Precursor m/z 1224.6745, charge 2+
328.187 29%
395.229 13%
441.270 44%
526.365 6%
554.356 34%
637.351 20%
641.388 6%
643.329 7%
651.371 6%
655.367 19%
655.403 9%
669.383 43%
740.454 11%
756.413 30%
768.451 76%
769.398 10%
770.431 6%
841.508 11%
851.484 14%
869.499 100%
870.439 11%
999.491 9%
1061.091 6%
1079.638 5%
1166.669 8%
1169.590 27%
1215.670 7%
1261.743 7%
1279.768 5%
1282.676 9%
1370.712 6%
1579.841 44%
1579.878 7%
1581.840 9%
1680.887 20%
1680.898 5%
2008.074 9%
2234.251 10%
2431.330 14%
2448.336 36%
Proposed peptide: DVLLLDVTPLSLGIETMGSVFTK (very high, 99%)
Formula: C111H186N24O35S; Monoisotopic mass: 2447.3233 Da; Matched intensity: 82%; Bond coverage: 14 of 22; Measured neutral mass: 2447.334 Da; Order taken from the database: D1-V2, P9-L10, G13-I14, M17-V20, F21-K23
Annotated peaks: 328.19: b3, 395.23: y3, 441.27: b4, 526.37: a5, 554.36: b5, 641.39: a6, 651.37: b6-H2O, 669.38: b6, 740.45: a7, 768.45: b7, 769.40: y7, 841.51: a8, 851.48: b8-H2O, 869.50: b8, 870.44: y8, 999.49: y9, 1061.09: y20(2+), 1079.64: b10, 1166.67: b11, 1169.59: y11, 1215.67: precursor-H2O(2+), 1261.74: b12-H2O, 1279.77: b12, 1282.68: y12, 1579.84: y15, 1680.89: y16, 2008.07: y19, 2234.25: y21, 2448.34: precursor

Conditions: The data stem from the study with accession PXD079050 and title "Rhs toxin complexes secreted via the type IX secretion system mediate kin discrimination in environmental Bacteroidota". Species of origin: Chryseobacterium nematophagum. Sample conditions: material: culture supernatant (secreted proteins); time: overnight culture; extract: TCA precipitation. The digesting enzyme was trypsin. Measurements were performed with timsTOF HT as the instrument.